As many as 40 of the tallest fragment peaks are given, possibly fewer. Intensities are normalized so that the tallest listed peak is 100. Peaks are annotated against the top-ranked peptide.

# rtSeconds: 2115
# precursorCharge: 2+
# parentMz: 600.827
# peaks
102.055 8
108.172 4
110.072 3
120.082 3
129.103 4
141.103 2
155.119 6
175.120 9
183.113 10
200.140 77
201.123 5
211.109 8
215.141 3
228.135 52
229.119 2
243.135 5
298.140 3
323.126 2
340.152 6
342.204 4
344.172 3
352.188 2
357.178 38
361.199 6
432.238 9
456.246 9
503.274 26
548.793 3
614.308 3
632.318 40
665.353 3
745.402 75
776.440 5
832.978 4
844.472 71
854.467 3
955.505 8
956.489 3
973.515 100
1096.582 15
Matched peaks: 102.055: Imm-E; 175.120: y1; 200.140: a2; 201.123: internal EV-CO; 211.109: b2-NH3; 215.141: internal LE-CO; 228.135: b2; 229.119: internal EV; 243.135: internal LE; 340.152: b3-NH3; 342.204: internal LEV; 344.172: y2-NH3; 357.178: b3; 361.199: y2; 432.238: y3; 456.246: b4; 503.274: y4; 614.308: y5-H2O; 632.318: y5; 745.402: y6; 844.472: y7; 955.505: y8-H2O; 956.489: y8-NH3; 973.515: y8
Candidates, best first: {"NLEVLEAAWR": "very high"}
Mods: none
Molecular formula: C54H85N15O16
Calculated monoisotopic mass: 1199.6299 Da
Bonds covered: 8 of 9
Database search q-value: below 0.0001
Protein match: Pyruvate ferredoxin oxidoreductase, alpha subunit (porA, Q72BR5)
Location: 158-167
Taxon: Nitratidesulfovibrio vulgaris
Neutral mass: 1199.639 Da
Order taken from the database: N1-L2

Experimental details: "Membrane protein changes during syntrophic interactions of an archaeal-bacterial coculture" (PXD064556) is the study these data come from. Organisms in this study: Nitratidesulfovibrio vulgaris str. Hildenborough and Methanococcus maripaludis S2. Sample details: material: whole cells; medium: CCMA medium, anaerobic, 37 °C; time: stationary phase. Digestion protease: trypsin. Measured on Orbitrap Exploris 480 (HCD).